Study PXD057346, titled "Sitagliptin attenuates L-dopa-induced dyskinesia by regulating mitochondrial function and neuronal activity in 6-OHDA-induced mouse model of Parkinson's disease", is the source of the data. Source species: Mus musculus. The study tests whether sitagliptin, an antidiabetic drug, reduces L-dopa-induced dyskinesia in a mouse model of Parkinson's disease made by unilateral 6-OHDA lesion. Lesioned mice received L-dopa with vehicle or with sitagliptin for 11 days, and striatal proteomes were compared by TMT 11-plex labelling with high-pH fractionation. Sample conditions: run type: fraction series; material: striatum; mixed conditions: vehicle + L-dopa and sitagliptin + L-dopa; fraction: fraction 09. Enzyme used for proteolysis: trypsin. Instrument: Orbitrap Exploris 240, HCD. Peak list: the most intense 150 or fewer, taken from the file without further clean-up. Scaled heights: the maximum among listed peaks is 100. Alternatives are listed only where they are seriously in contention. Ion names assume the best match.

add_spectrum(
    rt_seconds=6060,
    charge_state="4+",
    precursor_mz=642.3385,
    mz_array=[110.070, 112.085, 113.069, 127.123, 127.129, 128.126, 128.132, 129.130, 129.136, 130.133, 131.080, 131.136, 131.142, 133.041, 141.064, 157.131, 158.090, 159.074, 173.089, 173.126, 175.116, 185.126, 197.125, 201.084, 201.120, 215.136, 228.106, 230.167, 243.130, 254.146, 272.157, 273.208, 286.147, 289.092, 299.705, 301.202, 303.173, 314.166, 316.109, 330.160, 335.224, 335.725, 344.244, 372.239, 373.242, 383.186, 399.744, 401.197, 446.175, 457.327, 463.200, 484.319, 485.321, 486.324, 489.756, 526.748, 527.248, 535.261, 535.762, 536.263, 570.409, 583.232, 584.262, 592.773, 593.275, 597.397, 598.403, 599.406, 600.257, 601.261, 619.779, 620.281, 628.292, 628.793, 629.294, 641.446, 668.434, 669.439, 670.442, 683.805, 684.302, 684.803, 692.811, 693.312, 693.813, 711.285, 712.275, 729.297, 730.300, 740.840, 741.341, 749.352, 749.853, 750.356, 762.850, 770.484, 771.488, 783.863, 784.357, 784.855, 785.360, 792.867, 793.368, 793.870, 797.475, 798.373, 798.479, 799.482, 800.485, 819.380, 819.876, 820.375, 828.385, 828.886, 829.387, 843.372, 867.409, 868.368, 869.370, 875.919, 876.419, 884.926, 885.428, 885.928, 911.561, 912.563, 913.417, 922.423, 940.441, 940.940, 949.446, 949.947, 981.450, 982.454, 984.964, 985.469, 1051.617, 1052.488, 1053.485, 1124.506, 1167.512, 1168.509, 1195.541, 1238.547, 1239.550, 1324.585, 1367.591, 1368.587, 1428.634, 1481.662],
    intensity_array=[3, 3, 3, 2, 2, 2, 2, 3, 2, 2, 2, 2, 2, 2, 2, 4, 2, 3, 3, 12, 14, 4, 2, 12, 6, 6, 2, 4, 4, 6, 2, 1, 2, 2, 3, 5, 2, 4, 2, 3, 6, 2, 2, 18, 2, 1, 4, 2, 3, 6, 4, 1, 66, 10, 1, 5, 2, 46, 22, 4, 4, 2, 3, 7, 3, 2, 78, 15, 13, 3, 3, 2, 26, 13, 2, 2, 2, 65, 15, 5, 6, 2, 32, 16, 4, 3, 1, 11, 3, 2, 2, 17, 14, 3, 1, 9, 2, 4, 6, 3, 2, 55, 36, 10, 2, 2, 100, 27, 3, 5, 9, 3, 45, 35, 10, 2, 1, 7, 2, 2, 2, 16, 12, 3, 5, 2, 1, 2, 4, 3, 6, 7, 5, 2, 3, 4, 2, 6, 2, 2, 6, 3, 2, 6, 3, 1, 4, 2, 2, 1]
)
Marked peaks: 798.479: b_6 | 598.403: b_4 | 485.321: b_3 | 669.439: b_5 | 792.867: y_13++ | 535.261: y_8++ | 828.385: y_14++ | 793.368: y_13++ 13C | 828.886: y_14++ 13C | 692.811: y_11++ | 799.482: b_6 13C | 628.292: y_10++ | 535.762: y_8++ 13C | 372.239: b_2 | 749.352: y_12++ | 693.312: y_11++ 13C | 884.926: y_15++ | 599.406: b_4 13C | 670.442: b_5 13C | 749.853: y_12++ 13C | 175.116: y_1 | 600.257: y_4 | 628.793: y_10++ 13C | 201.084: int. AE | 885.428: y_15++ 13C | 173.126: int. SL-CO | 729.297: y_5 | 793.870: y_13++ 13C2 | 829.387: y_14++ 13C2 | 486.324: b_3 13C | 770.484: a_6 | 819.876: y_14-NH3++ | 592.773: y_9++ | 868.368: y_6-NH3 | 949.947: y_16++ 13C | 215.136: int. EL-CO | 1238.547: y_10-NH3 | 784.357: y_13-NH3++ | 201.120: int. SL | 684.302: y_11-NH3++ | 1052.488: y_8-NH3 | 457.327: a_3 | 1167.512: y_9-NH3 | 254.146: int. LAS-H2O | 949.446: y_16++ | 683.805: y_11-H2O++ | 819.380: y_14-H2O++ | 301.202: b_1 | 911.561: b_7 | 981.450: y_7-NH3 | 526.748: y_8-NH3++ | 243.130: int. EL | 157.131: int. AL-CO | 185.126: int. AL | 230.167: whole tag | 783.863: y_13-H2O++ | 463.200: y_3 | 570.409: a_4 | 693.813: y_11++ 13C2 | 1367.591: y_11-NH3 | 985.469: y_17++ 13C | 536.263: y_8++ 13C2 | 940.441: y_16-H2O++ | 314.166: int. LAE | 800.485: b_6 13C2 | 820.375: y_14-NH3++ 13C | 173.089: int. AE-CO | 1239.550: y_10-NH3 13C | 601.261: y_4 13C | 446.175: y_3-NH3 | 885.928: y_15++ 13C2 | 112.085: immonium R-NH3 | 129.130: tag reporter | 593.275: y_9++ 13C | 711.285: y_5-H2O | 619.779: y_10-NH3++ | 730.300: y_5 13C | 159.074: int. AS | 330.160: int. SLE | 984.964: y_17++ | 110.070: immonium H | 784.855: y_13-NH3++ 13C | 750.356: y_12++ 13C2 | 584.262: y_9-NH3++ | 1168.509: y_9-NH3 13C | 940.940: y_16-H2O++ 13C | 1368.587: y_11-NH3 13C | 128.132: tag reporter | 1051.617: b_9-H2O | 629.294: y_10++ 13C2 | 303.173: y_2 | 1053.485: y_8-NH3 13C | 876.419: y_15-NH3++ | 641.446: a_5 | 684.803: y_11-NH3++ 13C | 583.232: y_4-NH3 | 272.157: int. LAS | 869.370: y_6-NH3 13C | 344.244: a_2 | 740.840: y_12-NH3++ | 982.454: y_7-NH3 13C | 771.488: a_6 13C | 373.242: b_2 13C | 130.133: tag reporter | 131.142: tag reporter | 316.109: int. EAD | 875.919: y_15-H2O++ | 401.197: int. ELAS | 128.126: tag reporter | 620.281: y_10-NH3++ 13C | 127.129: tag reporter | 131.080: int. AS-CO | 286.147: y_2-NH3 | 131.136: tag reporter | 127.123: tag reporter | 129.136: tag reporter | 289.092: int. C[Carbamidomethyl]Q | 741.341: y_12-NH3++ 13C | 527.248: y_8-NH3++ 13C | 158.090: y_1-NH3 | 133.041: immonium C(cam) | 141.064: int. AS-H2O | 785.360: y_13-NH3++ 13C2 | 912.563: b_7 13C | 712.275: y_5-NH3 | 273.208: a_1
Possible peptides:
* [TMT6plex]-AALLAELASLEADALREHC[Carbamidomethyl]QR (confidence 0.99)
Elemental formula: C106[13C]4H185N32[15N]O35S
Calculated mass: 2565.3536 Da
Precursor error: -11.2 ppm
Bonds covered: 18 of 20
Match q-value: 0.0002
From protein: UDP-N-acetylhexosamine pyrophosphorylase-like protein 1 (Uap1l1, Q3TW96)
Location: 32-52
Measured neutral mass: 2565.325 Da
Order not fixed by the main ion series: A14-R16